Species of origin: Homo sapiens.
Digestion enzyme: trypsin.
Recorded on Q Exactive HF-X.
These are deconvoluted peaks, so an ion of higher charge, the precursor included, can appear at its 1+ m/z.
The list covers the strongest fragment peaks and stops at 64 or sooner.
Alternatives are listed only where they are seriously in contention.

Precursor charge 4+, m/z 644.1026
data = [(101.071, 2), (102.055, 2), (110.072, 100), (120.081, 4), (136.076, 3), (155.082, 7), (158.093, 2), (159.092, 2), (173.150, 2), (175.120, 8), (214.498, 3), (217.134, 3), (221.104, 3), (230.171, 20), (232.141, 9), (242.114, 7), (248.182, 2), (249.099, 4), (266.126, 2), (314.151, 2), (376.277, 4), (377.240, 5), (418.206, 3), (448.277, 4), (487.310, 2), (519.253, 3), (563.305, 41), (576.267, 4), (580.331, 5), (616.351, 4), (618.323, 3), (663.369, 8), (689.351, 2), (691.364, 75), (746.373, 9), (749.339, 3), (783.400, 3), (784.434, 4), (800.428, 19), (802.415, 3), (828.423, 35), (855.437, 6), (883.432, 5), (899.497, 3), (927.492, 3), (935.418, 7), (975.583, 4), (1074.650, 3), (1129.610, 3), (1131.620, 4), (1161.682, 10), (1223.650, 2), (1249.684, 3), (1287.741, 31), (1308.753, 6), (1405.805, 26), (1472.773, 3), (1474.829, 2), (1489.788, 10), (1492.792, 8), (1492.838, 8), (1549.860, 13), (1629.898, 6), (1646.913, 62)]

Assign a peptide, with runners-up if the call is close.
{"[TMT6plex]-FADQHVPGSPFSVK[TMT6plex]VTGEGR": "99%"}

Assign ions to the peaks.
{"101.071": "Imm-Q", "102.055": "Imm-E", "110.072": "Imm-H", "120.081": "Imm-F", "155.082": "PG internal", "158.093": "y1-NH3", "175.120": "y1", "230.171": "tag ion", "232.141": "y2", "242.114": "PGS internal", "266.126": "QH internal", "377.240": "b1", "418.206": "y4", "448.277": "b2", "519.253": "y5", "563.305": "b3", "618.323": "y6", "663.369": "a4", "691.364": "b4", "800.428": "b19+++", "828.423": "b5", "899.497": "a6", "927.492": "b6", "975.583": "y7", "1074.650": "y8", "1161.682": "y9", "1308.753": "y10", "1405.805": "y11", "1474.829": "y12-H2O", "1492.838": "y12", "1549.860": "y13", "1629.898": "y14-NH3", "1646.913": "y14"}

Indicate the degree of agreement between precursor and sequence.
Error +0.4 ppm vs. calculated m/z 644.1024.

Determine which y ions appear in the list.
y1, y2, y4, y5, y6, y7, y8, y9, y10, y11, y12, y13 and y14.

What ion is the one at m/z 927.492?
The ion b6 gives the peak at m/z 927.492; it corresponds to the first 6 residues (FADQHV), charge 1+.